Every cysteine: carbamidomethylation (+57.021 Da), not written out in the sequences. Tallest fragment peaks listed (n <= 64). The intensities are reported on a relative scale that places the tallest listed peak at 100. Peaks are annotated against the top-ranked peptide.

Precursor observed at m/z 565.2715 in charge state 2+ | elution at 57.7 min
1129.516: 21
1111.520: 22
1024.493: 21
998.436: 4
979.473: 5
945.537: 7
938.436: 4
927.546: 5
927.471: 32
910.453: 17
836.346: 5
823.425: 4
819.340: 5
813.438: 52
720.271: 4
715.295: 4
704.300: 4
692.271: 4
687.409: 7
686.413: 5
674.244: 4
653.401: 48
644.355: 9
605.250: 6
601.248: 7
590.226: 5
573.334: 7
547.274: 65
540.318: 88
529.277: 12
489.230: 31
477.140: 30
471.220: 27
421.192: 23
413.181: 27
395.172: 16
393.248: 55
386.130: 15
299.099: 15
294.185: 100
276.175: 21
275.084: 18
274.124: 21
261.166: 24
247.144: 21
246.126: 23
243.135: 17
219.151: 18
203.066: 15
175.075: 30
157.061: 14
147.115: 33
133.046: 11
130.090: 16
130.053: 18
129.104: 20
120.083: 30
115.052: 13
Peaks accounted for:
F immonium	120.083
y(1)	147.115
b(2)	203.066
FV-CO internal	219.151
CI-CO internal	246.126
FV internal	247.144
CI internal	274.124
y(2)	294.185
b(3)-H2O	299.099
y(3)	393.248
CIF internal	421.192
b(4)	477.140
y(4)	540.318
b(5)	590.226
y(5)	653.401
b(6)-NH3	720.271
y(6)	813.438
b(7)-NH3	819.340
b(7)	836.346
y(7)-NH3	910.453
y(7)	927.471
Peptide matches:
1. DSNCIFVFK 0.99
Modifications: only the fixed ones
Monoisotopic mass: 1128.5274 Da
Precursor mass error: +0.9 ppm
Matched intensity: 54%
Cleavages seen: 7 of 8
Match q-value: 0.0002

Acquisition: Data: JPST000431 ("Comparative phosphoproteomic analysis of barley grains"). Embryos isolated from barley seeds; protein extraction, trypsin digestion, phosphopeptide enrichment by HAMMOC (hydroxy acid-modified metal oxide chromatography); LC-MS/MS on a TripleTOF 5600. The digesting enzyme was trypsin. Instrument | TripleTOF 5600.